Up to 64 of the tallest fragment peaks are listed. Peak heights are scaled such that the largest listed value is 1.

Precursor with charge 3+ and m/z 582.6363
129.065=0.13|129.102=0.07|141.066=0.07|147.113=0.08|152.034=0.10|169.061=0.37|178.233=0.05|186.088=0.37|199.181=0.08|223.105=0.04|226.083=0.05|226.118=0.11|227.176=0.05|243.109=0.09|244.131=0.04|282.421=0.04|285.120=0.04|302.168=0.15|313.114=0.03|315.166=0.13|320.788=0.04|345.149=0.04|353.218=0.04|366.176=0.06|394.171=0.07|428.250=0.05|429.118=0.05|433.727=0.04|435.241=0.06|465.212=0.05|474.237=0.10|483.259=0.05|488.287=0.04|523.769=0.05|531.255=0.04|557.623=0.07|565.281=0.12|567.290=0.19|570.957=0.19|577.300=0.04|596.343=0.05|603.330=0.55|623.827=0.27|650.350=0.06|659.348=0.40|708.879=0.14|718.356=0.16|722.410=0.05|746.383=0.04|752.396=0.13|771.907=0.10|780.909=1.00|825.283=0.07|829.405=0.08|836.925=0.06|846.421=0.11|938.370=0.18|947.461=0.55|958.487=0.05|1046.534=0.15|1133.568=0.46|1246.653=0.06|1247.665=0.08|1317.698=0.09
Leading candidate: GQGSVALSVTQDPAC[+57.0215]KK (high)
PTMs: carbamidomethylation on C15
Monoisotopic mass: 1744.8778 Da
Precursor mass error: +5.3 ppm
Bonds covered: 13 of 16
Observed mass: 1744.887 Da
Order not fixed by the main ion series: G1-Q2, P13-A14, C15-K16
Fragment matches:
129.065=0.13 [unknown]|129.102=0.07 [y1-H2O]|141.066=0.07 [unknown]|147.113=0.08 [y1]|152.034=0.10 [unknown]|169.061=0.37 [b2-NH3]|178.233=0.05 [unknown]|186.088=0.37 [b2]|199.181=0.08 [unknown]|223.105=0.04 [unknown]|226.083=0.05 [b3-NH3]|226.118=0.11 [int. GSV-H2O]|227.176=0.05 [unknown]|243.109=0.09 [b3]|244.131=0.04 [int. GSV]|282.421=0.04 [unknown]|285.120=0.04 [unknown]|302.168=0.15 [y5++]|313.114=0.03 [b4-NH3]|315.166=0.13 [int. GSVA]|320.788=0.04 [unknown]|345.149=0.04 [unknown]|353.218=0.04 [unknown]|366.176=0.06 [unknown]|394.171=0.07 [unknown]|428.250=0.05 [unknown]|429.118=0.05 [unknown]|433.727=0.04 [unknown]|435.241=0.06 [y3]|465.212=0.05 [unknown]|474.237=0.10 [y8++]|483.259=0.05 [unknown]|488.287=0.04 [unknown]|523.769=0.05 [y9++]|531.255=0.04 [unknown]|557.623=0.07 [unknown]|565.281=0.12 [unknown]|567.290=0.19 [y10++]|570.957=0.19 [unknown]|577.300=0.04 [unknown]|596.343=0.05 [unknown]|603.330=0.55 [y5]|623.827=0.27 [y11++]|650.350=0.06 [y12-H2O++]|659.348=0.40 [y12++]|708.879=0.14 [y13++]|718.356=0.16 [y6]|722.410=0.05 [unknown]|746.383=0.04 [unknown]|752.396=0.13 [y14++]|771.907=0.10 [y15-H2O++]|780.909=1.00 [y15++]|825.283=0.07 [unknown]|829.405=0.08 [unknown]|836.925=0.06 [unknown]|846.421=0.11 [y7]|938.370=0.18 [unknown]|947.461=0.55 [y8]|958.487=0.05 [unknown]|1046.534=0.15 [y9]|1133.568=0.46 [y10]|1246.653=0.06 [y11]|1247.665=0.08 [y11 isotope]|1317.698=0.09 [y12]

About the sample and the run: Proteins were digested with trypsin. MS instrument: Orbitrap Fusion Lumos | fragmentation: HCD.